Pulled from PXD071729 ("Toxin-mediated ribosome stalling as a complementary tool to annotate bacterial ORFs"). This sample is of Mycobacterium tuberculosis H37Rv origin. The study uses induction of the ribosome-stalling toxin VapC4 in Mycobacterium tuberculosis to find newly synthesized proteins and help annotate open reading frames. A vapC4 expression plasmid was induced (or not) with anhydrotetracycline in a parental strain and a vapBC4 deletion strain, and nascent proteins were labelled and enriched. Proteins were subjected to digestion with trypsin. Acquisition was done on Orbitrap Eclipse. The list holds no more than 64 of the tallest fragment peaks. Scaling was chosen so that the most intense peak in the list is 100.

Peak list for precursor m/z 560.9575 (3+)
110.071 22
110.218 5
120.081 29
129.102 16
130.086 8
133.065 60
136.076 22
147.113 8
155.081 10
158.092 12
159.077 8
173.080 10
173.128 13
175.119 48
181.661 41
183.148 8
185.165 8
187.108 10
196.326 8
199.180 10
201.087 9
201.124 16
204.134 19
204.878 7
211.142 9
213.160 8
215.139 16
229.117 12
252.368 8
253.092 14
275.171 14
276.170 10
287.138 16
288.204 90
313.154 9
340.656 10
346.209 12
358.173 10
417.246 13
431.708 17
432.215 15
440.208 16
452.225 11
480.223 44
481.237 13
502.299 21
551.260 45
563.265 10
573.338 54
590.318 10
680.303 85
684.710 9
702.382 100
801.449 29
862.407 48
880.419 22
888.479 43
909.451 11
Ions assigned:
175.119,y1
288.204,y2
502.299,y4
573.338,y5
702.382,y6
801.449,y7
888.479,y8
253.092,b2
480.223,b5
551.260,b6
680.303,b7
340.656,b7^2
880.419,b9
158.092,y1-NH3
862.407,b9-H2O
431.708,b9-H2O^2
481.237,b10-H2O^2
452.225,a5
173.128,LS-CO internal
187.108,SV internal
201.087,AE internal
201.124,LS internal
229.117,VE internal
110.071,H immonium
Proposed peptide: HDAGVAELSVEAVDLR
Posterior probability: 0.99
Molecular formula: C71H117N21O26
Calculated mass: 1679.8479 Da
Precursor mass error: +1.7 ppm
Backbone bonds with an ion: 11 of 15
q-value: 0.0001
Protein match: Sensor histidine kinase MtrB (mtrB, P9WGK9)
Position in protein: 359-374